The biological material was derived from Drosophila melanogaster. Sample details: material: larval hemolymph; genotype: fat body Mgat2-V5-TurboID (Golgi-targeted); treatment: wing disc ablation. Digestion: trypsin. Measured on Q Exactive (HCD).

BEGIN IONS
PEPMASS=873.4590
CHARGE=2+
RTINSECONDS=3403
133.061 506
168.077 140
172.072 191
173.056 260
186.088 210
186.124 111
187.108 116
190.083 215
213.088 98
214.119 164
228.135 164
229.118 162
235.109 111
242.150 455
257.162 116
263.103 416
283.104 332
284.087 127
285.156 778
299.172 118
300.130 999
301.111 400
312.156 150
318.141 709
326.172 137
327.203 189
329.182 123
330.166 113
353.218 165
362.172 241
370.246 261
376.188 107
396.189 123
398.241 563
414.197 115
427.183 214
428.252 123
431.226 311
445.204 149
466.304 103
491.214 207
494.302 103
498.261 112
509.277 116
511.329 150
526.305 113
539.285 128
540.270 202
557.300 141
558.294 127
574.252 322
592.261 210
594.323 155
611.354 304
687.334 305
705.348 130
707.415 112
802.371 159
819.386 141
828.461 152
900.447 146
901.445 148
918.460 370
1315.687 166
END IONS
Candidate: FDVETINVLGNIIQGN
Confidence in the match: almost certain
Competing matches: nothing close
Modified residues: none
Chemical formula: C77H124N20O26
Precursor mass error: +2.2 ppm
Intensity explained: 70%
Backbone bonds with an ion: 11 of 15
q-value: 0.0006
Taxon: Drosophila melanogaster
Cleavage: one end was not made by the enzyme
Peaks accounted for: y1 133.061 | y2-H2O 172.072 | y2-NH3 173.056 | int(QG) 186.088 | int(NV-CO) 186.124 | y2 190.083 | int(NV) 214.119 | int(IN) 228.135 | int(VE) 229.118 | a2 235.109 | int(IQ) 242.150 | b2 263.103 | int(LGN) 285.156 | int(IQG) 299.172 | y3-H2O 300.130 | int(VET-H2O) 312.156 | y3 318.141 | int(INV) 327.203 | int(TIN) 329.182 | int(VET) 330.166 | b3 362.172 | int(LGNI) 398.241 | y4-NH3 414.197 | int(TINV) 428.252 | y4 431.226 | b4 491.214 | b5-H2O 574.252 | b5 592.261 | b6-H2O 687.334 | b6 705.348 | b7-NH3 802.371 | b7 819.386 | y8 828.461 | b8-H2O 900.447 | b8-H2O isotope 901.445 | b8 918.460 | b12 1315.687